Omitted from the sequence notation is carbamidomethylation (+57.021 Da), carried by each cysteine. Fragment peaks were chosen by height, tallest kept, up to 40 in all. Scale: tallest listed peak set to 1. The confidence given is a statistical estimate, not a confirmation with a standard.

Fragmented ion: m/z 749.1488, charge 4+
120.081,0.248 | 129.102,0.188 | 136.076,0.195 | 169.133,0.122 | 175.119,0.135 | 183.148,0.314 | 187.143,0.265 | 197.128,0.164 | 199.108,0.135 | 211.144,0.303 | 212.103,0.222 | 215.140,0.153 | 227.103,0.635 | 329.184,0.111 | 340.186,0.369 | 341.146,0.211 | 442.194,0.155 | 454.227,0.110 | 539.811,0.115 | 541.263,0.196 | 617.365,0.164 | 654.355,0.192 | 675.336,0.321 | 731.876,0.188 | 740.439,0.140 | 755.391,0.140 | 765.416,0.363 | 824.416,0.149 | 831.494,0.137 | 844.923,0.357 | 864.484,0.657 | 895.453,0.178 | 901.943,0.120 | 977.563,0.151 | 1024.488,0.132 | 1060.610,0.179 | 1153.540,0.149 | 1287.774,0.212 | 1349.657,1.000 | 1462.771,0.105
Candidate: LPIPESQVITINPELPVEEAAEDYAKK
Certainty: highly likely, 90%
Competing matches: n/a
Modifications: none; Molecular formula: C135H217N31O45; Mass error: +0.5 ppm; Backbone bonds with an ion: 12 of 26; Measured neutral mass: 2992.566 Da
What each peak is: 824.416 (y7), 895.453 (y8), 1024.488 (y9), 1153.540 (y10), 1349.657 (y12), 675.336 (y12++), 731.876 (y13++), 844.923 (y15++), 901.943 (y16++), 211.144 (b2), 765.416 (b7), 864.484 (b8), 977.563 (b9), 129.102 (y1-H2O), 1060.610 (b10-H2O), 183.148 (a2), 169.133 (internal-PV-CO), 187.143 (internal-IT-CO), 197.128 (internal-PV), 199.108 (internal-PE-CO), 212.103 (internal-NP), 215.140 (internal-IT), 227.103 (internal-PE), 329.184 (internal-TIN), 340.186 (internal-IPE), 341.146 (internal-NPE), 442.194 (internal-PESQ), 454.227 (internal-INPE), 541.263 (internal-PESQV), 136.076 (Y immonium)

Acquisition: Biological source: Homo sapiens. Sample details: material: urine; method: Orbitrap Exploris 480, FAIMS 3 compensation voltages, 180 min gradient. The peptides come from proteins digested with trypsin. Fragmentation by HCD.